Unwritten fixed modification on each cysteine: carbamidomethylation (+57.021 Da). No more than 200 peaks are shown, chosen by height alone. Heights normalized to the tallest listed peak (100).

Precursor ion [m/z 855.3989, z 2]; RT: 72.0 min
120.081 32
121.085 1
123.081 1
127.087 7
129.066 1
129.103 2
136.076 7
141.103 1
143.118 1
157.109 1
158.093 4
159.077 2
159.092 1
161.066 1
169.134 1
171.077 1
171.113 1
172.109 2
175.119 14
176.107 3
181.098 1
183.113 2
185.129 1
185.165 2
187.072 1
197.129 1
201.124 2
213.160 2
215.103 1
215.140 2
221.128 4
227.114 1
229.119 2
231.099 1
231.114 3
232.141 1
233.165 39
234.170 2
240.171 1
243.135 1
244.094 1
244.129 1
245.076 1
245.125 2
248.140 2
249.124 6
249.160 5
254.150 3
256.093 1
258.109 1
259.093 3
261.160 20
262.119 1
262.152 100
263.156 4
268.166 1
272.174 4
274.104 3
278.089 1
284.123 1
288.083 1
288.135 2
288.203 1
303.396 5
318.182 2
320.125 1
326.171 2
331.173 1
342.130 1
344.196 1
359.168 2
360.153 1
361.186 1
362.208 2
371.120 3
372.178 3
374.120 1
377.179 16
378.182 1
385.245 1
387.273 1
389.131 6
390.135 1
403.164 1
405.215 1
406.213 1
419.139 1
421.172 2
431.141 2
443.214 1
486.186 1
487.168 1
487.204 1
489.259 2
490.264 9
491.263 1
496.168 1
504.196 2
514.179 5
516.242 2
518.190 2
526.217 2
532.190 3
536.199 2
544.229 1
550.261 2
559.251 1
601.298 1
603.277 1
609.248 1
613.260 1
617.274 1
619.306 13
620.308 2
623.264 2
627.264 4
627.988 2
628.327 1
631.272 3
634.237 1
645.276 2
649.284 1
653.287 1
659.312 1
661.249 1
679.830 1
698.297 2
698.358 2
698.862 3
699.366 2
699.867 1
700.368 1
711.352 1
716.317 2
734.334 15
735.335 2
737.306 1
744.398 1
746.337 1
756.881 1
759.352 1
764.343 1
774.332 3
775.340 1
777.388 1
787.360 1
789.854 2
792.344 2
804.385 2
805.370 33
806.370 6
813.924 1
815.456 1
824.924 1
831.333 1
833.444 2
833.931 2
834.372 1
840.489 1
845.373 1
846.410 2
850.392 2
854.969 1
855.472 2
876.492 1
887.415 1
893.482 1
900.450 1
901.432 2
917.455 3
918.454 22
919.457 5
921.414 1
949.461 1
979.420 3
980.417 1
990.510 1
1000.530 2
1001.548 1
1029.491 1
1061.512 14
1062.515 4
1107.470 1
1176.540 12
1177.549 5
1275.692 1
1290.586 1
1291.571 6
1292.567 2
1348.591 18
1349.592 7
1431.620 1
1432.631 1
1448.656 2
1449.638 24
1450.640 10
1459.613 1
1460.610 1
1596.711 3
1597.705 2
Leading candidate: IFTGDDE[Methyl]LADELDSR
Conf.: 90%
Competing matches: none found
PTMs: methylation on E7; Molecular formula: C72H112N18O30; Calculated mass: 1708.7792 Da; Intensity explained: 74%; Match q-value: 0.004
Assigned peaks: imm F = 120.081, imm F iso1 = 121.085, y1-H2O = 157.109, y1-NH3 = 158.093, int. TG = 159.077, y1 = 175.119, int. LA = 185.129, int. AD = 187.072, int. LD-CO = 201.124, int. EL-CO = 215.140, int. FT-CO = 221.128, int. LD = 229.119, int. DE[Methyl]-CO = 231.099, int. FT-H2O = 231.114, a2 = 233.165, a2 iso1 = 234.170, int. EL = 243.135, int. DE = 245.076, y2-NH3 = 245.125, int. FT = 249.124, int. TGD-H2O = 256.093, int. DE[Methyl] = 259.093, b2 = 261.160, y2 = 262.152, y2 iso1 = 263.156, int. TGD = 274.104, int. GDD = 288.083, b3-H2O = 344.196, y3-H2O = 359.168, y3-NH3 = 360.153, b3 = 362.208, int. DE[Methyl]L = 372.178, int. DDE[Methyl] = 374.120, y3 = 377.179, y3 iso1 = 378.182, int. TGDD = 389.131, int. TGDD iso1 = 390.135, int. FTGD = 421.172, int. GDDE[Methyl] = 431.141, int. DE[Methyl]LA = 443.214, int. DDE[Methyl]L = 487.204, y4 = 490.264, y4 iso1 = 491.263, b5-H2O = 516.242, y5-H2O = 601.298, y5 = 619.306, y5 iso1 = 620.308, b6-H2O = 631.272, b6 = 649.284, y6-H2O = 716.317, y6 = 734.334, y6 iso1 = 735.335, a7 = 764.343, b7-H2O = 774.332, b7-H2O iso1 = 775.340, y7-H2O = 787.360, y14-H2O 2+ = 789.854, b7 = 792.344, y7 = 805.370, y7 iso1 = 806.370, b8-H2O = 887.415, y8-H2O = 900.450, y8-NH3 = 901.432, y8 = 918.454, y8 iso1 = 919.457, y9 = 1061.512, y9 iso1 = 1062.515, y10 = 1176.540, y10 iso1 = 1177.549, y11 = 1291.571, y11 iso1 = 1292.567, y12 = 1348.591, y12 iso1 = 1349.592, y13-H2O = 1431.620, y13-H2O iso1 = 1432.631, b13 = 1448.656, y13 = 1449.638, y13 iso1 = 1450.640, y14 = 1596.711, y14 iso1 = 1597.705

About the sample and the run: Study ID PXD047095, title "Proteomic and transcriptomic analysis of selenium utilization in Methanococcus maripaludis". The sample was taken from Methanococcus maripaludis. The sample: strain: JJ (DSM 2067); genome: CP026606; material: cells; medium: McSe medium. The proteins were cleaved with trypsin. Mass spectrometer: Q Exactive. Fragmentation method: HCD.